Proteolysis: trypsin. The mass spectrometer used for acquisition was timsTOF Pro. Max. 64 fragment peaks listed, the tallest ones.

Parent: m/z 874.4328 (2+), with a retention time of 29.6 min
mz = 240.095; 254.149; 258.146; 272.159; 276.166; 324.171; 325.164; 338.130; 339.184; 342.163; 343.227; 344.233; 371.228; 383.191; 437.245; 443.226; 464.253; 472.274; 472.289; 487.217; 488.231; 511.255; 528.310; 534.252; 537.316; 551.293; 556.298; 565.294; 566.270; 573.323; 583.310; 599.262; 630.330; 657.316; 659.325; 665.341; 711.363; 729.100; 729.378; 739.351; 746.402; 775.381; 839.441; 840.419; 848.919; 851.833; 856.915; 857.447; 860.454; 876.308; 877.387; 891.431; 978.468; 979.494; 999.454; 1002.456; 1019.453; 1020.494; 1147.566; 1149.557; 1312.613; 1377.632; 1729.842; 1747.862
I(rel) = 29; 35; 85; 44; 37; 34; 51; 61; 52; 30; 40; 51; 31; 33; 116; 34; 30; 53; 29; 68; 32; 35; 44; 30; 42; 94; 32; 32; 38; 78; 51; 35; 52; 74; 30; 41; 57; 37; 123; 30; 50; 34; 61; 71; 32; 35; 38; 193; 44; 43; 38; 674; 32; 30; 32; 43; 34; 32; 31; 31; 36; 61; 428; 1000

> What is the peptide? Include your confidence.
SLGLTEQQPENNVYR
ID confidence: 0.99

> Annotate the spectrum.
254.15 [internal GLT-H2O] | 258.15 [b3] | 272.16 [internal GLT] | 371.23 [b4] | 437.25 [y3] | 472.27 [b5] | 487.22 [internal TEQQ] | 551.29 [y4] | 583.31 [b6-H2O] | 665.34 [y5] | 711.36 [b7-H2O] | 729.38 [b7] | 839.44 [b8-H2O] | 840.42 [b8-NH3] | 857.45 [b8] | 891.43 [y7] | 1002.46 [y8-NH3] | 1147.57 [y9] | 1377.63 [y11] | 1747.86 [precursor]

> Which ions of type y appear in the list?
y3, y4, y5, y7, y9 and y11.